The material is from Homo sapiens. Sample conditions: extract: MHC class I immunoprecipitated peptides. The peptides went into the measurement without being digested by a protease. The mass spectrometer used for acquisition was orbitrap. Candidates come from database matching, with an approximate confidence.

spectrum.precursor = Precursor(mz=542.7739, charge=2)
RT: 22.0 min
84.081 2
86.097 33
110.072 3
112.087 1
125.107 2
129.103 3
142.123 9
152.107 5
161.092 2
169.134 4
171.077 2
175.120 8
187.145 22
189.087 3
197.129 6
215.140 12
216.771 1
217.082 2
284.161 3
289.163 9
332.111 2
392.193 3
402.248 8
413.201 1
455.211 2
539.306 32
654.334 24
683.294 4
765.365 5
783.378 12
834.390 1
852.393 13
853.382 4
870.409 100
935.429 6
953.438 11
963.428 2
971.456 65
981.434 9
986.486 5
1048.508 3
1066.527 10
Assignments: L/I immonium (86.097) | H immonium (110.072) | R-NH3 immonium (112.087) | int TS-CO (161.092) | int TS-H2O (171.077) | y1 (175.120) | a2 (187.145) | int TS (189.087) | b2-H2O (197.129) | b2 (215.140) | int SE (217.082) | b3-H2O (284.161) | y2 (289.163) | int SED (332.111) | y6²⁺ (392.193) | y3 (402.248) | b4-H2O (413.201) | y4 (539.306) | y5 (654.334) | y6-H2O (765.365) | y6 (783.378) | y7-H2O (852.393) | y7-NH3 (853.382) | y7 (870.409) | y8-H2O (953.438) | y8 (971.456)
Match: LTSEDHINR (0.99)
PTMs: none
Monoisotopic mass: 1083.5309 Da
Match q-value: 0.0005
From protein: Pleckstrin homology domain-containing family A member 5 (PLEKHA5, Q9HAU0)
Protein's organism: Homo sapiens